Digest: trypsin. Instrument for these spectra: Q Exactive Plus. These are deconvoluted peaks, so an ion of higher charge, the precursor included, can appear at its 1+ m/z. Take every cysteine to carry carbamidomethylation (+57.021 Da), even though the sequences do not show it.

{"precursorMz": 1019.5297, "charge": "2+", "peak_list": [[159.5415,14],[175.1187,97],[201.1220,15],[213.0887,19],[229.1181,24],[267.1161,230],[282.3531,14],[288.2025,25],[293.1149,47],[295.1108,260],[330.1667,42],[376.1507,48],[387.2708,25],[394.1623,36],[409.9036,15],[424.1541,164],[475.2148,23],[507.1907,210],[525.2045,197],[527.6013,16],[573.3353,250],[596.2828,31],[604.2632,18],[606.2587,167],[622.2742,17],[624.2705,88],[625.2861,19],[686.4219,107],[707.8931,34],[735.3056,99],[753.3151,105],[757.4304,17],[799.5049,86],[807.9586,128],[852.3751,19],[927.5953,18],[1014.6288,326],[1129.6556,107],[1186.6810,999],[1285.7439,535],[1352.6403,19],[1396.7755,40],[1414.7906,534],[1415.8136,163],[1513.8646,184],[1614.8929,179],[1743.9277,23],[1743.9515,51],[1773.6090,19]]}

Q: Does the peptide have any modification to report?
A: No, none.

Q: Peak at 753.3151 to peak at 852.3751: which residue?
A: A difference of 99.0600 is observed; it matches valine (V), residue mass 99.0684.

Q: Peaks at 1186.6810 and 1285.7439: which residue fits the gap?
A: A difference of 99.0629 is observed; it matches valine (V), residue mass 99.0684.

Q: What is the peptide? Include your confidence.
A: MYETVEVGDSKLIGEVIR (prob. 99%)

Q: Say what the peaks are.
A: 175.1187 = y_1 | 201.1220 = int(TV) | 229.1181 = int(VE) | 267.1161 = a_2 | 288.2025 = y_2 | 293.1149 = int(YE) | 295.1108 = b_2 | 330.1667 = int(ETV) | 376.1507 = int(YET-H2O) | 387.2708 = y_3 | 394.1623 = int(YET) | 424.1541 = b_3 | 507.1907 = b_4-H2O | 525.2045 = b_4 | 573.3353 = y_5 | 606.2587 = b_5-H2O | 624.2705 = b_5 | 686.4219 = y_6 | 707.8931 = y_13++ | 735.3056 = b_6-H2O | 753.3151 = b_6 | 757.4304 = y_14++ | 799.5049 = y_7 | 807.9586 = y_15++ | 852.3751 = b_7 | 927.5953 = y_8 | 1014.6288 = y_9 | 1129.6556 = y_10 | 1186.6810 = y_11 | 1285.7439 = y_12 | 1352.6403 = b_12 | 1396.7755 = y_13-H2O | 1414.7906 = y_13 | 1513.8646 = y_14 | 1614.8929 = y_15 | 1743.9515 = y_16

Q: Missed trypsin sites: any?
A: Yes; the enzyme missed 1, after K11.

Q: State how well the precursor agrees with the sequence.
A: Against the calculated m/z of 1019.5299, the error is -0.2 ppm.